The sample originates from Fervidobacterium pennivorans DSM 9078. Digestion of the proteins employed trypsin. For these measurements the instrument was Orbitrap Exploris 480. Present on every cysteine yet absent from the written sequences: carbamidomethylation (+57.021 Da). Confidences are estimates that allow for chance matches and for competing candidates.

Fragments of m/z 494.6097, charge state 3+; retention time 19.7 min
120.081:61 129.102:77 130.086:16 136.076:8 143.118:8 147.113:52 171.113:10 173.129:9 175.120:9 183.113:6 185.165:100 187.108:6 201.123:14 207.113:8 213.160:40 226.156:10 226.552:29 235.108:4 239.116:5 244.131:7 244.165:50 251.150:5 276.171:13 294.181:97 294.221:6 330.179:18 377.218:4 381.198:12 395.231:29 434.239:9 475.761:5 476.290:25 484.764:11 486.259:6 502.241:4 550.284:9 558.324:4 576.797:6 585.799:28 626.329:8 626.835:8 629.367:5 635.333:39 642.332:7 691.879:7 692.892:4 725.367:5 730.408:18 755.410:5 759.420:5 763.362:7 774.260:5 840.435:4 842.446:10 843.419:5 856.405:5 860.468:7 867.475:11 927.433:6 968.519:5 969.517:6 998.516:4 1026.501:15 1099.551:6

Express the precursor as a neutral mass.
1480.807 Da [(m/z − 1.00728) × 3].

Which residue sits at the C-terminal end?
It is lysine (K).

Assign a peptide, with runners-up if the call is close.
* VIVAMTHTAKGEPK 0.99

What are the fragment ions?
147.113  y1+
244.165  y2+
187.108  y3++
558.324  y5+
629.367  y6+
730.408  y7+
867.475  y8+
434.239  y8++
968.519  y9+
484.764  y9++
1099.551  y10+
550.284  y10++
585.799  y11++
635.333  y12++
691.879  y13++
213.160  b2+
129.102  y1-H2O+
130.086  y1-NH3+
226.156  y2-H2O+
475.761  y9-H2O++
576.797  y11-H2O++
626.329  y12-H2O++
294.221  b3-H2O+
185.165  a2+
143.118  int(VA-CO)
171.113  int(VA)
239.116  int(TH)
626.835  y12-H2O++ isotope
969.517  y9+ isotope

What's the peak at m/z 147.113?
Identity of m/z 147.113: y1+ - the last residue (K), charge 1+.